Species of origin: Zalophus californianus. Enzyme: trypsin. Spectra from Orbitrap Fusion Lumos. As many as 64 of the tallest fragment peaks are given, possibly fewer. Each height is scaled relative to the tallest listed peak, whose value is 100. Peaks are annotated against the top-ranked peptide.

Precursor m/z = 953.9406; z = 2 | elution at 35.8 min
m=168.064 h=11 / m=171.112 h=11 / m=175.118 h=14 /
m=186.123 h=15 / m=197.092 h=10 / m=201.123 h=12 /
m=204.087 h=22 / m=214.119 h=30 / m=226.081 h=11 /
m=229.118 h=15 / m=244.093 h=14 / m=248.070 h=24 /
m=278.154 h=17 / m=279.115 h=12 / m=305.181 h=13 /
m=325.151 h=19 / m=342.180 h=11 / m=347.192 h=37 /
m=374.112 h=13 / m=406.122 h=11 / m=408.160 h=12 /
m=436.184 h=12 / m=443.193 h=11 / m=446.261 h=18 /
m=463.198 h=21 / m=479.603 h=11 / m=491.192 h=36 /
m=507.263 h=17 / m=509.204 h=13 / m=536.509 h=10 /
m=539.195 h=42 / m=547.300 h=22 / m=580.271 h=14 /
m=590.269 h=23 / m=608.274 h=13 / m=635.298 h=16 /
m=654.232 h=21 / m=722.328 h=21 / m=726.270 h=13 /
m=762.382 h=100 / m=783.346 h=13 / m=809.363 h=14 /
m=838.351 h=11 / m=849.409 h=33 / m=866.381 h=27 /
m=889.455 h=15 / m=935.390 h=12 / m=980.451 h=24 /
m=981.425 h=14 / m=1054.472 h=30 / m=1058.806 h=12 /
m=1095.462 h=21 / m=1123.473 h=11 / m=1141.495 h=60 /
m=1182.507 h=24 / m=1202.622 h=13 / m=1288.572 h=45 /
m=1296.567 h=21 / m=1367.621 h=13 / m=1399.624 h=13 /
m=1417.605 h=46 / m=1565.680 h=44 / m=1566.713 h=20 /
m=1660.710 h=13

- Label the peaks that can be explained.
  278.154,y2
507.263,y4
762.382,y7
849.409,y8
980.451,y9
1095.462,y10
1182.507,y11
1296.567,y12
1565.680,y15
783.346,y15++
214.119,b2
342.180,b3
197.092,b2-NH3
325.151,b3-NH3
186.123,a2

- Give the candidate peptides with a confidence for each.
  VNQPTANSDMSPGTTQMK
Estimated probability: 99%
Not ruled out: n/a
Further peaks fit a co-eluting peptide: SC(cam)SGVEFSTSGSSNTDTGK/2 at m/z 954.40, with b2 248.070, y3 305.181, b5 491.192, y6 635.298, y7 722.328, y8 809.363, y9 866.381, y12 1141.495, y14 1417.605